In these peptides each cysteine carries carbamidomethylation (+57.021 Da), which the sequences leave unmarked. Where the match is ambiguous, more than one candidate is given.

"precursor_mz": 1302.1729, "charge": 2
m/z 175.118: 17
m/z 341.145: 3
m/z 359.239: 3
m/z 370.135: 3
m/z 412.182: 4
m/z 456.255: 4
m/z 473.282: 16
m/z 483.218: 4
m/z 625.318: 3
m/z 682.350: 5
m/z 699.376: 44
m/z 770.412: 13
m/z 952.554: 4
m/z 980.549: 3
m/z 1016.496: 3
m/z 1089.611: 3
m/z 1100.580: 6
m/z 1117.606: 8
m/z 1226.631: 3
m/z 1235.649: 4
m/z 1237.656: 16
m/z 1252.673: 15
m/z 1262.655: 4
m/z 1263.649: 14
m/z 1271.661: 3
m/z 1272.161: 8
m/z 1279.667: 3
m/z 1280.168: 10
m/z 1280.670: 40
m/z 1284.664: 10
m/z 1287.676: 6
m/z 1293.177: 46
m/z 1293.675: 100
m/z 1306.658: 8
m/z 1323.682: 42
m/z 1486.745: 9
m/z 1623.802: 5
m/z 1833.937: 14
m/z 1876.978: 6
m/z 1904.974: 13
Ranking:
- EGNSILRPIHYPPITSEPENAIR | 99%
Formula: C115H183N33O36; Calculated mass: 2602.3503 Da; Matched intensity: 92%; Source protein: 2OG-Fe(II) oxygenase (Fjoh_2839, A5FG14); Residues: 168-190; Species: Flavobacterium johnsoniae; Measured neutral mass: 2602.331 Da; Order taken from the database: G2-R7, P8-I9, P13-I14, T15-E17, P18-E19, A21-I22
Peaks accounted for:
m/z 175.118: 17 "y1"
m/z 341.145: 3 "internal PEN"
m/z 359.239: 3 "y3"
m/z 370.135: 3 "b4-H2O"
m/z 412.182: 4 "internal PENA"
m/z 456.255: 4 "y4-NH3"
m/z 473.282: 16 "y4"
m/z 483.218: 4 "b5-H2O"
m/z 625.318: 3 "internal PPITSE"
m/z 682.350: 5 "y6-NH3"
m/z 699.376: 44 "y6"
m/z 770.412: 13 "b7"
m/z 952.554: 4 "a9"
m/z 980.549: 3 "b9"
m/z 1016.496: 3 "y9"
m/z 1089.611: 3 "a10"
m/z 1100.580: 6 "b10-NH3"
m/z 1117.606: 8 "b10"
m/z 1226.631: 3 "y11"
m/z 1235.649: 4 "?"
m/z 1237.656: 16 "y22^2"
m/z 1252.673: 15 "a11"
m/z 1262.655: 4 "b11-H2O"
m/z 1263.649: 14 "b11-NH3"
m/z 1271.661: 3 "?"
m/z 1272.161: 8 "?"
m/z 1279.667: 3 "?"
m/z 1280.168: 10 "?"
m/z 1280.670: 40 "b11"
m/z 1284.664: 10 "?"
m/z 1287.676: 6 "?"
m/z 1293.177: 46 "p-H2O^2"
m/z 1293.675: 100 "p-NH3^2"
m/z 1306.658: 8 "y12-NH3"
m/z 1323.682: 42 "y12"
m/z 1486.745: 9 "y13"
m/z 1623.802: 5 "y14"
m/z 1833.937: 14 "y16"
m/z 1876.978: 6 "a17"
m/z 1904.974: 13 "b17"

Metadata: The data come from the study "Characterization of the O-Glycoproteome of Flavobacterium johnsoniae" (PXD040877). Sampled organism(s): Flavobacterium johnsoniae UW101. Experimental condition: strain: UW101; material: soluble fraction; extract: SDS-PAGE gel bands, trypsin digest. Proteins were proteolysed with trypsin. The measurements were made on Orbitrap Fusion Lumos.